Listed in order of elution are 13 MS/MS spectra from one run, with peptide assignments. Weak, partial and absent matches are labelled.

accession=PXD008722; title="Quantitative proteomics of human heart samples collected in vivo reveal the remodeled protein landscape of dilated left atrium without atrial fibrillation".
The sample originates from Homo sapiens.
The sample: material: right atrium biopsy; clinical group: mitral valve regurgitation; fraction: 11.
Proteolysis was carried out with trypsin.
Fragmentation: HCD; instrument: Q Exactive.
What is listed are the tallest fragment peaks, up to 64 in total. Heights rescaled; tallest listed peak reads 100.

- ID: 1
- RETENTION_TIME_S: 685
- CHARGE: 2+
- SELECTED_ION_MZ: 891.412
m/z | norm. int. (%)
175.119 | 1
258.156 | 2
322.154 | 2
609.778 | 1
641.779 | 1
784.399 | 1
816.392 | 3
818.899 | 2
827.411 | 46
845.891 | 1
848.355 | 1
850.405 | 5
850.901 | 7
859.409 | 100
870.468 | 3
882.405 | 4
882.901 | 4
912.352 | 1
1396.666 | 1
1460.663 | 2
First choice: KIEEVRDAM[+15.9949]ENEM[+15.9949]R
Confidence in the match: fairly high
Modified residues: oxidation on M9 and oxidation on M13 | Cleavages seen: 4 of 13 | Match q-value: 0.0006 | Protein: MICOS complex subunit MIC60 (IMMT, Q16891)
Peak assignments: 175.119 (y1+), 258.156 (y2-CH4SO+), 322.154 (y2+), 609.778 (y10-CH4SO++), 641.779 (y10++), 848.355 (y7-CH4SO+), 859.409 (precursor-CH4SO++), 870.468 (b7+), 882.405 (precursor-H2O++), 882.901 (precursor-NH3++), 912.352 (y7+), 1396.666 (b12-CH4SO+), 1460.663 (b12+)

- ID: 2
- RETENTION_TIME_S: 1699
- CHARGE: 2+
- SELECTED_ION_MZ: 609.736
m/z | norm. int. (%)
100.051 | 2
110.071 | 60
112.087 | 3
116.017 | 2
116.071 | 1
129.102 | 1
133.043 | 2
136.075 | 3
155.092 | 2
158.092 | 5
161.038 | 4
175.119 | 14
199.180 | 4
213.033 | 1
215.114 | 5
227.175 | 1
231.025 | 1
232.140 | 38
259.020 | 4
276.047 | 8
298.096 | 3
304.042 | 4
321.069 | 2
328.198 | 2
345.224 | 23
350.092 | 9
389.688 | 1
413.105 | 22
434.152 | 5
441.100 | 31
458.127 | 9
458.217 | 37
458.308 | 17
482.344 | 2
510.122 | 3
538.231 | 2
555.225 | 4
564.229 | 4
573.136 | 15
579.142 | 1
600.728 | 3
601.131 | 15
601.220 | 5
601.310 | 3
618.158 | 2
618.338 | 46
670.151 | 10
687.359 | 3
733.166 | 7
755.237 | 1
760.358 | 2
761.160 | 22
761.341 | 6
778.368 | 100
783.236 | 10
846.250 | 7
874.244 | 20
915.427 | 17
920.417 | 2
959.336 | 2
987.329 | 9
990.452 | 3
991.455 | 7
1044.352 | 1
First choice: unidentified

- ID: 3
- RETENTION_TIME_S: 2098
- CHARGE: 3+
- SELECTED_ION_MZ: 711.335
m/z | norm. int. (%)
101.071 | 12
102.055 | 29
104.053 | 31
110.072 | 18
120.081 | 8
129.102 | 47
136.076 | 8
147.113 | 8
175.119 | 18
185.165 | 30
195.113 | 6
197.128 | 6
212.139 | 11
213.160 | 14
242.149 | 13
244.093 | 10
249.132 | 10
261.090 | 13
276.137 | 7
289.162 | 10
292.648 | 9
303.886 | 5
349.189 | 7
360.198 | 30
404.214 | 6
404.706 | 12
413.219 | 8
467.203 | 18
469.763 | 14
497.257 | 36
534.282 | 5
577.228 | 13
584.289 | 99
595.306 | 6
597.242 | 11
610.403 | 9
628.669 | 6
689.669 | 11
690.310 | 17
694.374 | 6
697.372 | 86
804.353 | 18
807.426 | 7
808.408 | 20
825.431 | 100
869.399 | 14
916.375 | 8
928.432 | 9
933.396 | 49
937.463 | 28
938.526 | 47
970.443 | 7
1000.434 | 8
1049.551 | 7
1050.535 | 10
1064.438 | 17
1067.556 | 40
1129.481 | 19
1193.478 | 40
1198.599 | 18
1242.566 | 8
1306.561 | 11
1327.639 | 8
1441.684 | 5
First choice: no peptide assigned
Part of the spectrum fits: KM[+15.9949]EGDLNEMEIQLSHANR (3+), giving 175.119 (y1+), 276.137 (b2+), 289.162 (y2+), 360.198 (y3+), 497.257 (y4+), 577.228 (b5+), 584.289 (y5+), 690.310 (b6+), 697.372 (y6+), 804.353 (b7+), 825.431 (y7+), 933.396 (b8+), 1064.438 (b9+), 1067.556 (y9+), 1193.478 (b10+), 1198.599 (y10+), 1306.561 (b11+), 1327.639 (y11+), 1441.684 (y12+)

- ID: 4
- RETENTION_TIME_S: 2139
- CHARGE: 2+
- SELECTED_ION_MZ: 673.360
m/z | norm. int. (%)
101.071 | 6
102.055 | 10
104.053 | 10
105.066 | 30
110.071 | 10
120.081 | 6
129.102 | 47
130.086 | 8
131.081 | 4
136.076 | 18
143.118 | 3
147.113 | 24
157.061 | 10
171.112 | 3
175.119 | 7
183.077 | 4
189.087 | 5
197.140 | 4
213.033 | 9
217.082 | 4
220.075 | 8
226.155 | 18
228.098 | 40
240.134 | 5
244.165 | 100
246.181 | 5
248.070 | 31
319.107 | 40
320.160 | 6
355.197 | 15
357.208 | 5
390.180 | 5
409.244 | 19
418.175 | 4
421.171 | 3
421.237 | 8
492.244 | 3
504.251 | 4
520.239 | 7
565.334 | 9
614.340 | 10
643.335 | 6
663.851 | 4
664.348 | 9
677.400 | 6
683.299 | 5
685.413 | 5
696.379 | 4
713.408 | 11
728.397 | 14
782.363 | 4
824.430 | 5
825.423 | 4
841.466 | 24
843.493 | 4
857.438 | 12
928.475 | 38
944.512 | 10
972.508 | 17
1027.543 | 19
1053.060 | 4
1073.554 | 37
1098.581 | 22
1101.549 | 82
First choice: not identified

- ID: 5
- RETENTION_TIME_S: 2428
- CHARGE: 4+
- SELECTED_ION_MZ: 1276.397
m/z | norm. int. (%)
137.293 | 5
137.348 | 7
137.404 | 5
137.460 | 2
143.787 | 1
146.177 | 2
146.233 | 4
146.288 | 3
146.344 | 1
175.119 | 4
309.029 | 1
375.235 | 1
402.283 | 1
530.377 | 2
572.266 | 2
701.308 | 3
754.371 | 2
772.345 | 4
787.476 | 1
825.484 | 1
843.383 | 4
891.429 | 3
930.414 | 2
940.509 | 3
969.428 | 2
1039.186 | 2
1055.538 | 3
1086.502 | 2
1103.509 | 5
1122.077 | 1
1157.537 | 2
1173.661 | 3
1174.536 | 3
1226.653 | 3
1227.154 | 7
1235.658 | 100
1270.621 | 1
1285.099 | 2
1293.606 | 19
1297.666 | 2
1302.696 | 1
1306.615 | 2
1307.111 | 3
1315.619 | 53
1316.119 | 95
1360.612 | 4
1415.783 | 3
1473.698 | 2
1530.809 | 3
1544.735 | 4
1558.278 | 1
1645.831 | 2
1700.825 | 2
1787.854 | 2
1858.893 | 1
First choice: unknown

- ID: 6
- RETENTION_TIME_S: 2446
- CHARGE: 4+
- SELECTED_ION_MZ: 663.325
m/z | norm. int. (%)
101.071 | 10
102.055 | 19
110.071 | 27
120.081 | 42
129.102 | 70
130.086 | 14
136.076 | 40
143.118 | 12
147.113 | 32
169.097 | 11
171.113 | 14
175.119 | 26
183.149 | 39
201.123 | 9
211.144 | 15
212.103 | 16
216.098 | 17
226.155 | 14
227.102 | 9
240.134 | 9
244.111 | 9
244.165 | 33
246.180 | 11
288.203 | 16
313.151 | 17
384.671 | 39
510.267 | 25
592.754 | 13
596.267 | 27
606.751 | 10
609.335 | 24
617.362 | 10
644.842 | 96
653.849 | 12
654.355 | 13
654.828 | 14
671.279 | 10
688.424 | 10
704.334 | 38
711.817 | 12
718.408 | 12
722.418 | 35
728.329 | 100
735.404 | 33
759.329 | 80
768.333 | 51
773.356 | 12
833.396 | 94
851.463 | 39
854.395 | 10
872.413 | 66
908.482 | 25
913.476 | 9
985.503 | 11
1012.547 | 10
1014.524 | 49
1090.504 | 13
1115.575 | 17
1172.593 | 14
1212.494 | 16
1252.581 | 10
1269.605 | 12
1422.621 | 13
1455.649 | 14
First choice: THEDLYIIPIPNC[+57.0215]DRNGNFHPK
Confidence in the match: fairly high
Modified residues: carbamidomethylation on C13 | Cleavages seen: 7 of 21 | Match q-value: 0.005 | Protein: Insulin-like growth factor-binding protein 4 (IGFBP4, P22692)
Peak assignments: 102.055 (imm. E), 110.071 (imm. H), 120.081 (imm. F), 129.102 (y1-H2O+), 130.086 (y1-NH3+), 136.076 (imm. Y), 147.113 (y1+), 226.155 (y2-H2O+), 244.165 (y2+), 596.267 (b5+), 728.329 (y12++), 759.329 (b6+), 833.396 (y14++), 854.395 (b7-H2O+), 872.413 (b7+), 985.503 (b8+), 1252.581 (b21++), 1455.649 (y12+)

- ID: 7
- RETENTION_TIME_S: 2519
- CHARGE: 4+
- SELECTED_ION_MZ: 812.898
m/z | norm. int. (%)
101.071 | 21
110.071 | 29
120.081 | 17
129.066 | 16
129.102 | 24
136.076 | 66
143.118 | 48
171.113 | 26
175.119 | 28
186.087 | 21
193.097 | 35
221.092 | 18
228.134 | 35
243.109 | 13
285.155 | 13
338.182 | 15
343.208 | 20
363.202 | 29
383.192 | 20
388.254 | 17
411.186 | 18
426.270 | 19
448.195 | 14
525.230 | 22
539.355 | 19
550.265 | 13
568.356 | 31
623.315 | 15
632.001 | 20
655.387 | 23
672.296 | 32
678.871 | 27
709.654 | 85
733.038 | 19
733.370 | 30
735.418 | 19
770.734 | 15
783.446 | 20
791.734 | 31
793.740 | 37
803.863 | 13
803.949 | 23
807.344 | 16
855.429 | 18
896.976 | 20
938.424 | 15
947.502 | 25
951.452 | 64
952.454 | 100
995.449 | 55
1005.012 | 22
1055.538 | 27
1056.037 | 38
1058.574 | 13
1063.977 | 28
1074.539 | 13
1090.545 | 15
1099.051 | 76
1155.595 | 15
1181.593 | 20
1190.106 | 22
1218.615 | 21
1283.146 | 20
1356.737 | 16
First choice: no peptide assigned

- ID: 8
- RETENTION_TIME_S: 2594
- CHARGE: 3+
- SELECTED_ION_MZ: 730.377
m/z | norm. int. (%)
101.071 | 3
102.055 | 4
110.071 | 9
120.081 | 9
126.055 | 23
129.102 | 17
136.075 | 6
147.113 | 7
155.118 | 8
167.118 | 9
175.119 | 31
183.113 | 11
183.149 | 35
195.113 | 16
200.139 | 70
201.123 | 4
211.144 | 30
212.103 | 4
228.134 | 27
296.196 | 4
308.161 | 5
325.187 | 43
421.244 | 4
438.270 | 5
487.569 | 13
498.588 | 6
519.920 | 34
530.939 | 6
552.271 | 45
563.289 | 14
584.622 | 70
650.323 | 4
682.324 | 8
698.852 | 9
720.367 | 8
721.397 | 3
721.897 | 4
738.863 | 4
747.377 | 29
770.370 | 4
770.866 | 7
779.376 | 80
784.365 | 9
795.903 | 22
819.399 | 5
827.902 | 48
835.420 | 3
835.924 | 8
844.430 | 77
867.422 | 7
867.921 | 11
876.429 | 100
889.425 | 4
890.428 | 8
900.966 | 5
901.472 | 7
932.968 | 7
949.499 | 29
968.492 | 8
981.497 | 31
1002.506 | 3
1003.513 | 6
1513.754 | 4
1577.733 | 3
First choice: NLPLPPPPPPRGGDLM[+15.9949]AYDR
Confidence in the match: fairly high
Modified residues: oxidation on M16 | Cleavages seen: 8 of 19 | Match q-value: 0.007 | Protein: Heterogeneous nuclear ribonucleoprotein K (HNRNPK, P61978)
Peak assignments: 136.075 (imm. Y), 167.118 (internal PP-CO), 175.119 (y1+), 183.149 (internal LP-CO), 195.113 (internal PP), 200.139 (a2+), 211.144 (internal LP), 228.134 (b2+), 308.161 (b3-NH3+), 325.187 (b3+), 421.244 (b4-NH3+), 438.270 (b4+), 650.323 (y12-CH4SO++), 682.324 (y12++), 720.367 (y6-CH4SO+), 747.377 (y14-CH4SO++), 770.370 (y14-H2O++), 770.866 (y14-NH3++), 779.376 (y14++), 784.365 (y6+), 795.903 (y15-CH4SO++), 827.902 (y15++), 844.430 (y16-CH4SO++), 867.422 (y16-H2O++), 867.921 (y16-NH3++), 876.429 (y16++), 900.966 (y17-CH4SO++), 901.472 (y17-CH4SO++ isotope), 932.968 (y17++), 949.499 (y18-CH4SO++), 981.497 (y18++)

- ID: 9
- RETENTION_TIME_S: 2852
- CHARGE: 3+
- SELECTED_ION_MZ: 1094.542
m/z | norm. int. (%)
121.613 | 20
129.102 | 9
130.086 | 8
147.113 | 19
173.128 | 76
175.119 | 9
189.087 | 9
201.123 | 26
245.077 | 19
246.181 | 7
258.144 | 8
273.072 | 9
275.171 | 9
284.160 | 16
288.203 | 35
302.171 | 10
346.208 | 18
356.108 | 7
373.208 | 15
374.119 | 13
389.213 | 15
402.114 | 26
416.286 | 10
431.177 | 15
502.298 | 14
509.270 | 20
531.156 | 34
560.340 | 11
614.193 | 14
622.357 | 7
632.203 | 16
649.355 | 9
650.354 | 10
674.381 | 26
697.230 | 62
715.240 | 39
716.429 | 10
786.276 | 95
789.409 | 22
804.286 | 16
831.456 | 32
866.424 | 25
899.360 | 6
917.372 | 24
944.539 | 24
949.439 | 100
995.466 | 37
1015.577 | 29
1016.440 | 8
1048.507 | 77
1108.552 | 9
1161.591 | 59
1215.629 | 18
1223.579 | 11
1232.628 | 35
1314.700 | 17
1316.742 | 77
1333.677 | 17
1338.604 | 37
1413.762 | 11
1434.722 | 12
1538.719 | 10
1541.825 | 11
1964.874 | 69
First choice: no peptide assigned

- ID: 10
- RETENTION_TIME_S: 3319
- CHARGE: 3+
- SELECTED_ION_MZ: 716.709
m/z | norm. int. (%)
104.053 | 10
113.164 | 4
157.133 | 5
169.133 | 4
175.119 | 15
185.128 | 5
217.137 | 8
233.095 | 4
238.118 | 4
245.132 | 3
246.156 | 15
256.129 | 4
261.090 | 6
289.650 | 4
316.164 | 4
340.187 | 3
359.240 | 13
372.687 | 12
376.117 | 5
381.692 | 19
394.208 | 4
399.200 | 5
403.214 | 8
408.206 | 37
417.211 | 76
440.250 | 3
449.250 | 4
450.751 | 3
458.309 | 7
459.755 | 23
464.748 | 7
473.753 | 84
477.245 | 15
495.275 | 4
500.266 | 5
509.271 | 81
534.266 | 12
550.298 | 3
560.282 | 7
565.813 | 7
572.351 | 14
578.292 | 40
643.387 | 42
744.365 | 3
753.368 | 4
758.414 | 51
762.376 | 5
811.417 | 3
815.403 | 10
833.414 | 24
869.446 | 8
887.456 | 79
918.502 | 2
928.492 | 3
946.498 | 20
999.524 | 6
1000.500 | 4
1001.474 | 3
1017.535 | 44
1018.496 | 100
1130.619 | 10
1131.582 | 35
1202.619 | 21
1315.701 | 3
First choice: no confident match

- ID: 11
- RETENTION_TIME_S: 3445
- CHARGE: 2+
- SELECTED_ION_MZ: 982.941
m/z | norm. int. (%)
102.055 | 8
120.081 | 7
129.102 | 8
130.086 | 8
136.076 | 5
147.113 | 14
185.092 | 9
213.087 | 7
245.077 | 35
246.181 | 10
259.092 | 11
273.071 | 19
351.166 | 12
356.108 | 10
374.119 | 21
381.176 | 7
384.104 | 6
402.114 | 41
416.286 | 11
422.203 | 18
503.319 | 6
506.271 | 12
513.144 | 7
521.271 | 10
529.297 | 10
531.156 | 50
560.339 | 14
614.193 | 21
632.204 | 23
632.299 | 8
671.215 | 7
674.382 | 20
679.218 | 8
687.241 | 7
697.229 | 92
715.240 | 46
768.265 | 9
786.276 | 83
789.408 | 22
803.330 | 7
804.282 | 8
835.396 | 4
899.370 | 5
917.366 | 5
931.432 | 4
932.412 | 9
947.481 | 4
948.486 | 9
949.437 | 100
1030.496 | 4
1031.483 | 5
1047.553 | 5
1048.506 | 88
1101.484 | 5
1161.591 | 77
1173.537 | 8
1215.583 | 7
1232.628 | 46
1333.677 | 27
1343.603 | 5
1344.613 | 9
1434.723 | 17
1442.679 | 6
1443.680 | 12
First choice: no confident match

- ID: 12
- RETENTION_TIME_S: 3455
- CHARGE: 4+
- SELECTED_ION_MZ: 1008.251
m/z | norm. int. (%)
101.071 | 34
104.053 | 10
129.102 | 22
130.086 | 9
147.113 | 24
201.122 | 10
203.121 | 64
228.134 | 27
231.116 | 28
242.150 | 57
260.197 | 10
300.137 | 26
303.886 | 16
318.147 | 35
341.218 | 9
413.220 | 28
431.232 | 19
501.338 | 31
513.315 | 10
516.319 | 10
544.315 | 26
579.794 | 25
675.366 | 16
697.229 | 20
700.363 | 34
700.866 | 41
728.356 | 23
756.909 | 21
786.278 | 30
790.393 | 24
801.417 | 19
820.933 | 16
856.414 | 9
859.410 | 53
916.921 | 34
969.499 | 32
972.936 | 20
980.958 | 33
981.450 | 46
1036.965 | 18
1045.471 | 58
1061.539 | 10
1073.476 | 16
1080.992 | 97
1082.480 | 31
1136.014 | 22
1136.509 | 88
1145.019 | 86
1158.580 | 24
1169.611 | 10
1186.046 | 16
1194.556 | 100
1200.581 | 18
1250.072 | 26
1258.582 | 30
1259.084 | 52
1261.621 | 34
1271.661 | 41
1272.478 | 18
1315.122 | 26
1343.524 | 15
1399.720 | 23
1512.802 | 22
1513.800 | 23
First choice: no confident match

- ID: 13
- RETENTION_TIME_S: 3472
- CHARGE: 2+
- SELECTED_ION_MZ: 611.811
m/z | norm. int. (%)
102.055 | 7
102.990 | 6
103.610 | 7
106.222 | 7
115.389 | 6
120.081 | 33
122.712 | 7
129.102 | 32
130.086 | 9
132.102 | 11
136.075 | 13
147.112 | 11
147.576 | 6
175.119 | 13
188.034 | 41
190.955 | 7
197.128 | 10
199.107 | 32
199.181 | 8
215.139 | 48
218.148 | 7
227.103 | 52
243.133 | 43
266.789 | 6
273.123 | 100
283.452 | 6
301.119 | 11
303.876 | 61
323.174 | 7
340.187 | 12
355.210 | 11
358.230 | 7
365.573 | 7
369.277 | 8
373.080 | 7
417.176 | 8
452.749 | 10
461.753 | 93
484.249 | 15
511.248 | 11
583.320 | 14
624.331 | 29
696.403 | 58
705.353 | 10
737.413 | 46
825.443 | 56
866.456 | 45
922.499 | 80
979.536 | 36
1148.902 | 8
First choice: unknown